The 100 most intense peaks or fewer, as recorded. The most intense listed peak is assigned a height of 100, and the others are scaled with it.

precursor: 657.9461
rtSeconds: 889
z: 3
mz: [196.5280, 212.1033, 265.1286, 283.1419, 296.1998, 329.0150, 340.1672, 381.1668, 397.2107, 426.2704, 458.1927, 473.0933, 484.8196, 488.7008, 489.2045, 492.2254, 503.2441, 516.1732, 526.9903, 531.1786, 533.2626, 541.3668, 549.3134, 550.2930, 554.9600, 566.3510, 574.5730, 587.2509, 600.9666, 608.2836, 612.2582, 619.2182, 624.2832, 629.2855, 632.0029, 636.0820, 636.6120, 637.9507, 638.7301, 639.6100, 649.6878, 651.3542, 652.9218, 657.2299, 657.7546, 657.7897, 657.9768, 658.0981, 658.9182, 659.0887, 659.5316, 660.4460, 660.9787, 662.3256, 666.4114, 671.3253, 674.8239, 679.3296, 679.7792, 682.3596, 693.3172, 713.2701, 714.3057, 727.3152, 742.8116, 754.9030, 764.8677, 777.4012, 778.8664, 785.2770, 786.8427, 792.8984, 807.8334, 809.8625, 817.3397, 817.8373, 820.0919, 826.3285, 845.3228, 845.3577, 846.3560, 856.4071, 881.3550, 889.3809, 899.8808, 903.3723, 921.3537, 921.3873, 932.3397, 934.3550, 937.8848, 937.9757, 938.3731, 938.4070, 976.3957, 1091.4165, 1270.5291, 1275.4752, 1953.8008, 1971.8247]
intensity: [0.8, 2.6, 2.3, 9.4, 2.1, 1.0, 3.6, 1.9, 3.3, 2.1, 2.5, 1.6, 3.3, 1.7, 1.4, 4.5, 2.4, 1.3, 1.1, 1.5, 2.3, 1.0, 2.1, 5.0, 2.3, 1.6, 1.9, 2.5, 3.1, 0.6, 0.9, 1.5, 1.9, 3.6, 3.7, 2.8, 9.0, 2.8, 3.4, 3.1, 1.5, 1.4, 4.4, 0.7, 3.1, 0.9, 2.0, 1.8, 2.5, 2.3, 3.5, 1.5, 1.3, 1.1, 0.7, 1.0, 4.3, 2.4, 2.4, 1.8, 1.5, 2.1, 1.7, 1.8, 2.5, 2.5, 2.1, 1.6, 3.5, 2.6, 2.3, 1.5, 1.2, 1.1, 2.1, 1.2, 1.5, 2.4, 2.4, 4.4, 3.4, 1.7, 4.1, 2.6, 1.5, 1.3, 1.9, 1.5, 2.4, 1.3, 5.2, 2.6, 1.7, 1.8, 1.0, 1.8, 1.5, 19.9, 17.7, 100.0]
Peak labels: 212.1033 -> b2, 265.1286 -> b3-H2O, 283.1419 -> b3, 340.1672 -> b4, 397.2107 -> internal GPIE, 488.7008 -> y8 2+, 489.2045 -> y8 2+ isotope, 492.2254 -> y4, 533.2626 -> b6-NH3, 550.2930 -> b6, 612.2582 -> y5-NH3, 629.2855 -> y5, 638.7301 -> y10-NH3 2+, 662.3256 -> b7-NH3, 679.3296 -> b7, 807.8334 -> y13-H2O 2+, 826.3285 -> b15-NH3 2+, 845.3577 -> y14 2+, 889.3809 -> y7, 937.8848 -> y16 2+, 976.3957 -> y8, 1091.4165 -> y9, 1275.4752 -> y10-H2O, 1971.8247 -> precursor
ID: PNAGPIEW[+15.9949]DSEMHGMER (0.98)
Molecular formula: C82H122N24O29S2
Calculated monoisotopic mass: 1970.8251 Da
Precursor mass error: -4.4 ppm
Bonds covered: 11 of 16
From protein: Uncharacterized protein (Amuc_1409, B2UKV9)
Protein positions: 42-58
Taxon: Akkermansia muciniphila
Measured neutral mass: 1970.816 Da
Cleavage: one end was not made by the enzyme
Stretches of unproven order: P5-I6, E11-M12, G14-R17

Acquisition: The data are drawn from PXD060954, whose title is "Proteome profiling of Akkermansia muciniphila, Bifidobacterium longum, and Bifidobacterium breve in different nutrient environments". The biological material was derived from Akkermansia muciniphila ATCC BAA-835. Sample conditions: strain: ATCC BAA-835; treatment: monoculture; medium: BHI base medium; material: cell pellet; time: 24 h. Cleaved with trypsin. Tandem mass spectra were obtained on timsTOF Pro.